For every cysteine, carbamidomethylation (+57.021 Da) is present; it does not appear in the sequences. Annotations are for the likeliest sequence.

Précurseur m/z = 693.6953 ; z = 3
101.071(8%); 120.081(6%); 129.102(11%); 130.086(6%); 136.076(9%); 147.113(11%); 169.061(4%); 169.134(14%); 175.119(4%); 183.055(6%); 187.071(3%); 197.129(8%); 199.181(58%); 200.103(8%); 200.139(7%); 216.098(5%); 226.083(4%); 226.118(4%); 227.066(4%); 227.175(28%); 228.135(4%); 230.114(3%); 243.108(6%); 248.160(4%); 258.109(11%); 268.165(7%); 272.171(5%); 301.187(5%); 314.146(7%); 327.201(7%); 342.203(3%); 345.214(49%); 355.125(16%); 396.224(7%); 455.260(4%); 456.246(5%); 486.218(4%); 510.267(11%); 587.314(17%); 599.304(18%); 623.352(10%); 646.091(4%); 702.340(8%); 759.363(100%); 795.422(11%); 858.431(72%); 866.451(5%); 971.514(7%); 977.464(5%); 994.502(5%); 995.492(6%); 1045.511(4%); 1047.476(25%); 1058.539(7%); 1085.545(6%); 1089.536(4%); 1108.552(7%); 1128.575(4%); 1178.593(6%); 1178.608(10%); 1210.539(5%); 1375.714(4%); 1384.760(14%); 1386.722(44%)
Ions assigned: y1 147.113; y2 248.160; y3 345.214; y5 587.314; y6 702.340; y7 759.363; y8 858.431; y9 971.514; y10 1085.545; b2 227.175; b3 342.203; b5 599.304; b7 795.422; b8 866.451; b10 1108.552; y1-H2O 129.102; y1-NH3 130.086; y3-H2O 327.201; y4-H2O 455.260; y4-NH3 456.246; y4-H2O++ 228.135; a2 199.181; PV-CO internal 169.134; PV internal 197.129; AQ internal 200.103; QP internal 226.118; EQ-CO internal 230.114; QN internal 243.108; EQ internal 258.109; PVA internal 268.165; AQN internal 314.146; QPVA internal 396.224; IS(fo)EQ internal 486.218; PVAQN internal 510.267; PVAQNL internal 623.352; Q immonium 101.071
What it could be:
  LIS(fo)EQPVAQNLVGDNQPTK | highly likely
Mods: formylation on S3; Elemental formula: C89H147N25O32; Calculated monoisotopic mass: 2078.0644 Da; Source protein: Variant surface glycoprotein MITAT 1.2 (P26332); Taxon: Trypanosoma brucei; Neutral mass: 2078.064 Da

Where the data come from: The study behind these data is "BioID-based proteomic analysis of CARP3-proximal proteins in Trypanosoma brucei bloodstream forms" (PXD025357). Sample species: Trypanosoma brucei. Sample conditions: material: cells; time: bloodstream form. The proteins had been digested by trypsin. The mass spectrometer was Q Exactive. Note that fragments of known charge are reported as if singly charged.